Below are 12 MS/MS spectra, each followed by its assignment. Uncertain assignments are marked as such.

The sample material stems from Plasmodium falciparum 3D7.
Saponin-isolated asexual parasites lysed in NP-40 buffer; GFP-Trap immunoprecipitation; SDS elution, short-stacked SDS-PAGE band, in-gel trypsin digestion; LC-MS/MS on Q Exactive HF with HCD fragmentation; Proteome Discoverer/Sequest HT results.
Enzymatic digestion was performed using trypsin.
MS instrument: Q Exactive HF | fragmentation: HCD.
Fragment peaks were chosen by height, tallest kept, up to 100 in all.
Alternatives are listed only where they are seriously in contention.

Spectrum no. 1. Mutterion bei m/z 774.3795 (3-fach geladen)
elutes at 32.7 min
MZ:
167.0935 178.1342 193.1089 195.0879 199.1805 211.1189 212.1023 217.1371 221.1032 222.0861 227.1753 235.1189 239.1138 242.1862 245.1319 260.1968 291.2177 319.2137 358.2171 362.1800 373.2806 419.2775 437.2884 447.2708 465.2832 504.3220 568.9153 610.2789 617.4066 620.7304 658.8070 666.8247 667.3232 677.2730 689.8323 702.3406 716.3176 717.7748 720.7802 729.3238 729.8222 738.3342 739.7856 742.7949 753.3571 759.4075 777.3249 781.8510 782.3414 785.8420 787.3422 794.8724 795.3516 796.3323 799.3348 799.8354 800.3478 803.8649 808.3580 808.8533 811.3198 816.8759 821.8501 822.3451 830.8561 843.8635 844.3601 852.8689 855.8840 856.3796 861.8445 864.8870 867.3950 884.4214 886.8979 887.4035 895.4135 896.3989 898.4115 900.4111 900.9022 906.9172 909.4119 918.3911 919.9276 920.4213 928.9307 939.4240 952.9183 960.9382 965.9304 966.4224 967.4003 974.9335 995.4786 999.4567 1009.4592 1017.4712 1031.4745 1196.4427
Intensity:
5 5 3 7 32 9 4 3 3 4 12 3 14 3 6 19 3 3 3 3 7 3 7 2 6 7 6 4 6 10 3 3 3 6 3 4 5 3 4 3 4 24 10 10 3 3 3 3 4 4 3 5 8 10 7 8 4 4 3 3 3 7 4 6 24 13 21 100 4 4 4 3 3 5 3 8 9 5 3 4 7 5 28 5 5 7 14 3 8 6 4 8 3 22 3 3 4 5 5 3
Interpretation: not identified

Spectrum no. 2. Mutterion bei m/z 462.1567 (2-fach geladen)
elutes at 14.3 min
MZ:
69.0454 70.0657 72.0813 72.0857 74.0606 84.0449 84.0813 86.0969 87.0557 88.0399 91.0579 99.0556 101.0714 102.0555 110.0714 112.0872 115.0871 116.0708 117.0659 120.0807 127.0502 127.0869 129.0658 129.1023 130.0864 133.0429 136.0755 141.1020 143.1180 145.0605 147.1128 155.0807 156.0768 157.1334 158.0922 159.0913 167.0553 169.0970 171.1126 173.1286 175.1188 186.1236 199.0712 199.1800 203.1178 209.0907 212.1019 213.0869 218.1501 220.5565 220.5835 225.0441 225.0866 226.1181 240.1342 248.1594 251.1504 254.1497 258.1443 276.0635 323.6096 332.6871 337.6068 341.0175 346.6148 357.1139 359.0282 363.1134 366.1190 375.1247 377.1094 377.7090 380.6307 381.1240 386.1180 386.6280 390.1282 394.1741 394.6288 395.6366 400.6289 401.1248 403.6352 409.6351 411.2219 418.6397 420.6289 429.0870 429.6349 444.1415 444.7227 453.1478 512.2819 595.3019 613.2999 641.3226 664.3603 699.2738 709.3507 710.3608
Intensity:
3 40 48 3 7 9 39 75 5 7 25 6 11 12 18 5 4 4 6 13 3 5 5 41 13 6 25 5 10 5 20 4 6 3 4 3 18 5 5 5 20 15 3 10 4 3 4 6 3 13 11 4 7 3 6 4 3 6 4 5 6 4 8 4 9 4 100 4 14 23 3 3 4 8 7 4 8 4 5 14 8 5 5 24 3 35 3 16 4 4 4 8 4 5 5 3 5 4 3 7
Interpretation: not identified

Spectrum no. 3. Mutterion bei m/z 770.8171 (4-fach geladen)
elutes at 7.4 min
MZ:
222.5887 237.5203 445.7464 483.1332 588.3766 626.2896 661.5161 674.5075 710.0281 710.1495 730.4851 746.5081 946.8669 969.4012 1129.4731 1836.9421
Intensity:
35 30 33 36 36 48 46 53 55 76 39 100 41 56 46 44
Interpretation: no reliable match

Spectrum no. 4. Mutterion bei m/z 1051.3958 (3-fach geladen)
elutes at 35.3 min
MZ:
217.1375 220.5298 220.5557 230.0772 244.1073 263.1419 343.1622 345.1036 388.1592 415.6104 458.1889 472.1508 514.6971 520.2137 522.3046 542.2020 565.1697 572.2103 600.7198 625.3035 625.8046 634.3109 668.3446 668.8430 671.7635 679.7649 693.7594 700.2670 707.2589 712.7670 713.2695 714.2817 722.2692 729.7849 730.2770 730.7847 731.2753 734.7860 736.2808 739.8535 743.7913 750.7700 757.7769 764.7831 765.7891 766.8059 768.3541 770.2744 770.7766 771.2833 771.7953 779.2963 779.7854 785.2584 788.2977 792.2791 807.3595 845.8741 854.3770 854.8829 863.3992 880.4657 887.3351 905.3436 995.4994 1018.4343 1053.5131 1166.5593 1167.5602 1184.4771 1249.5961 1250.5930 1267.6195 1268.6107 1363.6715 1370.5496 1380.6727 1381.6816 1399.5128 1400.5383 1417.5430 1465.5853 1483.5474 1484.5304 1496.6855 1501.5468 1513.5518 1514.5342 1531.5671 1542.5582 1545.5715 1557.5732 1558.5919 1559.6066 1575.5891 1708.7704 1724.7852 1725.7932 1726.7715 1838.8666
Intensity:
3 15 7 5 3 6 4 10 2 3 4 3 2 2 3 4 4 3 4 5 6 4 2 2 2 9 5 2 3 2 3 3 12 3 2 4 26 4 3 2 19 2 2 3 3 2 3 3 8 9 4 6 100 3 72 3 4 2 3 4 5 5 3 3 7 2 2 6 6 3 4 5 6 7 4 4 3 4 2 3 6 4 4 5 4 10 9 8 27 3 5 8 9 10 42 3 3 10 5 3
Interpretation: no reliable match

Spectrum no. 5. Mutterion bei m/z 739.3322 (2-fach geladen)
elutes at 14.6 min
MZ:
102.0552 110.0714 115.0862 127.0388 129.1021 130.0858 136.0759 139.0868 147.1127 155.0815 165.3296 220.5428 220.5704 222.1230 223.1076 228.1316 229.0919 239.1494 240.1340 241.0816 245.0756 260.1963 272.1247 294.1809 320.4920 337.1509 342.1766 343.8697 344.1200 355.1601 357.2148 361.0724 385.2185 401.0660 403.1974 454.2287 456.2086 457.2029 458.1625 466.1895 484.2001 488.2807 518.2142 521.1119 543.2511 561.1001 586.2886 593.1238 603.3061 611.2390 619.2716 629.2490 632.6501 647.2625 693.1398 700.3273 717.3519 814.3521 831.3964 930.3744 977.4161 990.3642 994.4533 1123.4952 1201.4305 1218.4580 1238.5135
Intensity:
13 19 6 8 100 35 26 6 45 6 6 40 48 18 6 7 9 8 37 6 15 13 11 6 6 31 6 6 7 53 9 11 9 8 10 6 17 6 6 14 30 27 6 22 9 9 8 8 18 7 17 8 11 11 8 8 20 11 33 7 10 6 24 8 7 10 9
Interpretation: (-17.03)-QKDEYNNDNNIK [99%]
Fragment assignments: y(1) at 147.11 | y(2) at 260.20 | y(4) at 488.28 | y(5) at 603.31 | y(6) at 717.35 | y(7) at 831.40 | y(8) at 994.45 | y(9) at 1123.50 | y(10) at 1238.51 | b(2) at 240.13 | b(3) at 355.16 | b(4) at 484.20 | b(5) at 647.26 | b(8) at 990.36 | b(10) at 1218.46 | y(1)-H2O at 129.10 | y(1)-NH3 at 130.09 | y(3)-NH3 at 357.21 | y(5)-NH3 at 586.29 | y(6)-NH3 at 700.33 | y(7)-NH3 at 814.35 | y(8)-NH3 at 977.42 | b(2)-H2O at 222.12 | b(2)-NH3 at 223.11 | b(3)-H2O at 337.15 | b(4)-H2O at 466.19 | b(5)-H2O at 629.25 | b(10)-NH3 at 1201.43 | a(4) at 456.21 | a(5) at 619.27 | int. NI at 228.13 | int. NN at 229.09 | int. DE at 245.08 | int. NNI at 342.18 | int. NND at 344.12 | int. DNNI at 457.20 | int. NNDN at 458.16 | imm E at 102.06 | imm Y at 136.08

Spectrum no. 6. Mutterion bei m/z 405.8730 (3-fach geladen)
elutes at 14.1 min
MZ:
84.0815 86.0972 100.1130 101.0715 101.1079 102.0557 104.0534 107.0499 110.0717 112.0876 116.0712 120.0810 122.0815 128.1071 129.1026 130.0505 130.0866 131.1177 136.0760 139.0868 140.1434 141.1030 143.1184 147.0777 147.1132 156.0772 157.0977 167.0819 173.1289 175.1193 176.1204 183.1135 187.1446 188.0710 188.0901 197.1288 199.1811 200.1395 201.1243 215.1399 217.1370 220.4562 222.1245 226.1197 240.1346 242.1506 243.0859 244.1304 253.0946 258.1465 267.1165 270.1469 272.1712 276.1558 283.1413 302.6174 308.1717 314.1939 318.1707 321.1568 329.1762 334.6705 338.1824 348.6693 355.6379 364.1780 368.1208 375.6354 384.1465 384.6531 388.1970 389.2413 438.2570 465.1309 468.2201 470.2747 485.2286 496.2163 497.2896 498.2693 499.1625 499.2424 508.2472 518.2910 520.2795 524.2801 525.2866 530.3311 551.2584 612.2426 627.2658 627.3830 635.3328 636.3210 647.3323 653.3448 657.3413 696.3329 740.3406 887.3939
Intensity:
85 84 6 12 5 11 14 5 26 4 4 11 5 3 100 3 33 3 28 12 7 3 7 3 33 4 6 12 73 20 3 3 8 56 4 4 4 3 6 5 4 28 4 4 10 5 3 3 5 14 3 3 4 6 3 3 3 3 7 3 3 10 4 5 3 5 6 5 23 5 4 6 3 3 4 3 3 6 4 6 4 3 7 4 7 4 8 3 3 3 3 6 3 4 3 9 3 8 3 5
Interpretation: SLKDDHMLEK [99%]
Fragment assignments: y(1) at 147.11 | y(2) at 276.16 | y(3) at 389.24 | y(4) at 520.28 | y(5) at 657.34 | y(5)++ at 329.18 | y(7) at 887.39 | y(8)++ at 508.25 | b(2) at 201.12 | b(6) at 696.33 | b(6)++ at 348.67 | y(1)-H2O at 129.10 | y(1)-NH3 at 130.09 | y(2)-H2O at 258.15 | y(8)-H2O++ at 499.24 | b(2)-H2O at 183.11 | a(2) at 173.13 | int. DDH at 368.12 | int. KDDH at 496.22 | int. DDHM at 499.16 | imm K-NH3 at 84.08 | imm L/I at 86.10 | imm K at 101.11 | imm E at 102.06 | imm M at 104.05 | imm H at 110.07

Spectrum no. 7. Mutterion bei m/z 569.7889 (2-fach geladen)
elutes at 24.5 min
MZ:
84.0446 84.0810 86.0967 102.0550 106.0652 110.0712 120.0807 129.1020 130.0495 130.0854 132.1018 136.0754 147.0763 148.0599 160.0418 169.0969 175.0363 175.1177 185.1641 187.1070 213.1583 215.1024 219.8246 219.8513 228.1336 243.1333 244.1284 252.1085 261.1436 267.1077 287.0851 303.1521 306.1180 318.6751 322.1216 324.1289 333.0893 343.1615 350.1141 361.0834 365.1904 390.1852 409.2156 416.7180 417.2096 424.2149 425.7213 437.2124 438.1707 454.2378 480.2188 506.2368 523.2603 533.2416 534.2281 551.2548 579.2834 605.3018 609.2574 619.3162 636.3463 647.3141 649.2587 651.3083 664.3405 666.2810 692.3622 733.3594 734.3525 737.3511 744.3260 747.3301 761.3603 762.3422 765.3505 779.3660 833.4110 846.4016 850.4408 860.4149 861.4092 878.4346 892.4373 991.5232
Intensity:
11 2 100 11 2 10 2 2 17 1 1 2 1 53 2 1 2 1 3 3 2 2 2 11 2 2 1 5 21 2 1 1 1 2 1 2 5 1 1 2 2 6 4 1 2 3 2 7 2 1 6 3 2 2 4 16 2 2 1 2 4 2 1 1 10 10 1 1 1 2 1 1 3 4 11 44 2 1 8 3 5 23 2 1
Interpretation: none found

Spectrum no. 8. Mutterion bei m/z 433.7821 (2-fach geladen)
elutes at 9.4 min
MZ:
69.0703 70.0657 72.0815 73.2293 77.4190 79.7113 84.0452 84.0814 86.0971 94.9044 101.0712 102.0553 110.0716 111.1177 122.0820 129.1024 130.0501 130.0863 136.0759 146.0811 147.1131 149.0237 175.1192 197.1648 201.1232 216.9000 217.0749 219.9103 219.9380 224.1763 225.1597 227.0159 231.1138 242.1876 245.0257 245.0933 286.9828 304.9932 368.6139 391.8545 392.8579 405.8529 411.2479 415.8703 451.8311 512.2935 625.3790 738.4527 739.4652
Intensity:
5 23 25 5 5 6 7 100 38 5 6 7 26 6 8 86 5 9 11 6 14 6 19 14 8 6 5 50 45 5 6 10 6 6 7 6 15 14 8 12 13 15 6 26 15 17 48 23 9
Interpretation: KLLTHVR [90%]
Fragment assignments: y(1) at 175.12 | y(3) at 411.25 | y(4) at 512.29 | y(5) at 625.38 | y(6) at 738.45 | b(2) at 242.19 | b(2)-H2O at 224.18 | b(2)-NH3 at 225.16 | imm V at 72.08 | imm K-NH3 at 84.08 | imm L/I at 86.10 | imm H at 110.07

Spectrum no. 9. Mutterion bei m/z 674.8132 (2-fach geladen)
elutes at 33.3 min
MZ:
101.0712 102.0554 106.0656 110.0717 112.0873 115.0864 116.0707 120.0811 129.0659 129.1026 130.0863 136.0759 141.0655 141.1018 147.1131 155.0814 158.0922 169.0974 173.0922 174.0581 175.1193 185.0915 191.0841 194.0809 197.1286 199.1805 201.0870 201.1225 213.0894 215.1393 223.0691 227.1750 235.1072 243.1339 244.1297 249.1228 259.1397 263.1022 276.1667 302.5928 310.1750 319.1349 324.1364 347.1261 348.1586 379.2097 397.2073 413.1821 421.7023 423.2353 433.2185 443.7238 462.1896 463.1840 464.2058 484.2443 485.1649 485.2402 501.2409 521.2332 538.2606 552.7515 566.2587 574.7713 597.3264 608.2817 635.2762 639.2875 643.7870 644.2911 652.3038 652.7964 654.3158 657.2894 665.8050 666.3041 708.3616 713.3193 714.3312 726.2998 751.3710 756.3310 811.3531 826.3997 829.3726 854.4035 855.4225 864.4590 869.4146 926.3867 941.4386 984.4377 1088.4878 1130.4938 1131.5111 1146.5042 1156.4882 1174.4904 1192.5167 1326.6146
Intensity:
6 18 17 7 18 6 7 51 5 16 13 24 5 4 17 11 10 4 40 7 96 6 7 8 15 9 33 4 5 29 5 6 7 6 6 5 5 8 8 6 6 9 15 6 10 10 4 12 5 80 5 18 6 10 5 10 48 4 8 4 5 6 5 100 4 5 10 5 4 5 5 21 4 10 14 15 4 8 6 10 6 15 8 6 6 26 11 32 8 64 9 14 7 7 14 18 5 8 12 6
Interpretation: unknown

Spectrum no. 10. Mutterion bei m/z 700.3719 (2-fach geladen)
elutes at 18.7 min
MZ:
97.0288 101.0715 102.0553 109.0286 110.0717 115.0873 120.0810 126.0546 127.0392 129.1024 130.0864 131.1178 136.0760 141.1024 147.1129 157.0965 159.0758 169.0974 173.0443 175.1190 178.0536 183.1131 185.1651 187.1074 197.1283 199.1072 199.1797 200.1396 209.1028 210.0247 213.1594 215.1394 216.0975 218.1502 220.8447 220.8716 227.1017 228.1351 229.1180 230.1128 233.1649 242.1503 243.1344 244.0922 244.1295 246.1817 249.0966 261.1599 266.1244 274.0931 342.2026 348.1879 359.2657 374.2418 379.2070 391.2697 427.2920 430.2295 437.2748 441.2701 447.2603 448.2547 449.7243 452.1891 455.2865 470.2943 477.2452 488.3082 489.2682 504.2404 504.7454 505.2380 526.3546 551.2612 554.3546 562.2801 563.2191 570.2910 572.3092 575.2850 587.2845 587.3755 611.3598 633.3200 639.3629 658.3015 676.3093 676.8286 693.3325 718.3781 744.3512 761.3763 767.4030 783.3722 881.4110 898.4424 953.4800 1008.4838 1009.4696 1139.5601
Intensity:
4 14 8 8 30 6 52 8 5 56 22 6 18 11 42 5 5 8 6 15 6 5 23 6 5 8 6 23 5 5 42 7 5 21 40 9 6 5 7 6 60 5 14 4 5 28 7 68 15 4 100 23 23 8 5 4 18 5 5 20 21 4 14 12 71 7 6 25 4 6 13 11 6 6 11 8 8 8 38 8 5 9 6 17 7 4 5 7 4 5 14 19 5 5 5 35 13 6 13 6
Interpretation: IFVSIFMVDNSK [45%]
Fragment assignments: y(1) at 147.11 | y(3) at 348.19 | y(5) at 562.28 | y(6) at 693.33 | y(8) at 953.48 | y(8)++ at 477.25 | y(10) at 1139.56 | y(10)++ at 570.29 | b(2) at 261.16 | b(4) at 447.26 | y(1)-H2O at 129.10 | y(1)-NH3 at 130.09 | y(6)-NH3 at 676.31 | a(2) at 233.16 | imm F at 120.08

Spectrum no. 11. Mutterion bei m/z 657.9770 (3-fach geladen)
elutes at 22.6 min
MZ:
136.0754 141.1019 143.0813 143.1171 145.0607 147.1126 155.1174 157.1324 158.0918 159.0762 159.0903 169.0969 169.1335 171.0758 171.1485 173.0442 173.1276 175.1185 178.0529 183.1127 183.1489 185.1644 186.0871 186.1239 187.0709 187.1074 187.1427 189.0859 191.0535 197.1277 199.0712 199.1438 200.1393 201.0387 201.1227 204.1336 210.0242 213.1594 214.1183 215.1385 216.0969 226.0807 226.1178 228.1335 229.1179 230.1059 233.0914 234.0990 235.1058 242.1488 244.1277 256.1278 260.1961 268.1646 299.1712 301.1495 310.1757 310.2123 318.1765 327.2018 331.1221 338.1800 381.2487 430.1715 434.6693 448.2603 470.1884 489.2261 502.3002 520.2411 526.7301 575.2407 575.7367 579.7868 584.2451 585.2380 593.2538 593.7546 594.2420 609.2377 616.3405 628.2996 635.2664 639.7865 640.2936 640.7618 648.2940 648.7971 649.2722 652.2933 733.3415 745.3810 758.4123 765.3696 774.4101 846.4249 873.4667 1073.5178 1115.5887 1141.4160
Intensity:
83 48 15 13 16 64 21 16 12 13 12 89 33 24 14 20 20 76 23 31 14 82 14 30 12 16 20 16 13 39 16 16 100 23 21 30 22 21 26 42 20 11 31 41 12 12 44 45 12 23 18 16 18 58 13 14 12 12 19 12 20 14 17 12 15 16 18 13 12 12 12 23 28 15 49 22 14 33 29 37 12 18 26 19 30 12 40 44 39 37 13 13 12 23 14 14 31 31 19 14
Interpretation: no peptide assigned

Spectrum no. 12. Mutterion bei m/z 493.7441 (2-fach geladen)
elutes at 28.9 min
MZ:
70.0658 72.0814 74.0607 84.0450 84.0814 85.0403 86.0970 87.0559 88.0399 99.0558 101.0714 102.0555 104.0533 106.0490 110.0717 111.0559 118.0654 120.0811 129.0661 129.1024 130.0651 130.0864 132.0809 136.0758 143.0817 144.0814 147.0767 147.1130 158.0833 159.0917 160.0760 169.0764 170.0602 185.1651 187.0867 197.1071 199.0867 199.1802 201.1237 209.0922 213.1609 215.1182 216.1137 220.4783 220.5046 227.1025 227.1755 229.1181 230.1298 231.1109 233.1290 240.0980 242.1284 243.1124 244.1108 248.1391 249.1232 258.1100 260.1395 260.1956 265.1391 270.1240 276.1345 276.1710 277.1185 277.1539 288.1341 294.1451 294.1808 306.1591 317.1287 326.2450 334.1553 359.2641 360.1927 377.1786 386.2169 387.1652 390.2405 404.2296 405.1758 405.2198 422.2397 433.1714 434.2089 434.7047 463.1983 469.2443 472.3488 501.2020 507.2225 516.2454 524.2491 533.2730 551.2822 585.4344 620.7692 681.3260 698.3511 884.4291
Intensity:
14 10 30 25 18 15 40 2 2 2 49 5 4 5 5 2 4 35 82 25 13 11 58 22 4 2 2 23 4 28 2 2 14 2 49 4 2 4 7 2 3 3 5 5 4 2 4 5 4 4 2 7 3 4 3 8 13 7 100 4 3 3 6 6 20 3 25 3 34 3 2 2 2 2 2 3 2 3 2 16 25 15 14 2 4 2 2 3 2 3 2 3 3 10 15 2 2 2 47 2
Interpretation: TWFEQFK isolated at M+1 [90%]
Fragment assignments: y(1) at 147.11 | y(2) at 294.18 | y(3) at 422.24 | y(4) at 551.28 | y(5) at 698.35 | y(6) at 884.43 | b(2) at 288.13 | y(1)-H2O at 129.10 | y(1)-NH3 at 130.09 | y(2)-H2O at 276.17 | y(2)-NH3 at 277.15 | y(3)-H2O at 404.23 | y(4)-H2O at 533.27 | y(5)-NH3 at 681.33 | y(6)-NH3++ at 434.21 | b(2)-H2O at 270.12 | a(1) at 74.06 | a(2) at 260.14 | int. FEQ-H2O at 387.17 | int. FEQ at 405.18 | int. WFE at 463.20 | imm E-H2O at 84.05 | imm K-NH3 at 84.08 | imm Q at 101.07 | imm E at 102.06 | imm F at 120.08 | imm W at 159.09